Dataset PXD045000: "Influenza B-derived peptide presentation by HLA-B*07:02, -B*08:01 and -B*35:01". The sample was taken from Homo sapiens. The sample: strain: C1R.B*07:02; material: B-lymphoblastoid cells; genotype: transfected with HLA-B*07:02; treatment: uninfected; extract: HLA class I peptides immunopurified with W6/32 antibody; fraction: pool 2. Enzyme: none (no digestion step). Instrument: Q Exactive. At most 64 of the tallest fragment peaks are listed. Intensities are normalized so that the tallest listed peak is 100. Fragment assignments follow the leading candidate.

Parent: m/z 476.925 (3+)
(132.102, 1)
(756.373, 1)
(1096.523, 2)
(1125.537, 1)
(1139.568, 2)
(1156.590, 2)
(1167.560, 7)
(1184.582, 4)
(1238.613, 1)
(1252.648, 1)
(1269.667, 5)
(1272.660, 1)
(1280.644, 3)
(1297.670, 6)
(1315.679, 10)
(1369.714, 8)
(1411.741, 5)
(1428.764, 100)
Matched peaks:
ion	m/z
y1	132.102
y12	1272.660
b7	756.373
b11	1184.582
b12	1297.670
b10-NH3	1096.523
b11-NH3	1167.560
b12-NH3	1280.644
a11	1156.590
a12	1269.667
precursor	1428.764
Match: RPRSGSDRNSAIL (confidence 0.90)
Modifications: none
Monoisotopic mass: 1427.7593 Da
Bond coverage: 4 of 12
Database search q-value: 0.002
Protein match: Histone-lysine N-methyltransferase 2A (KMT2A, Q03164)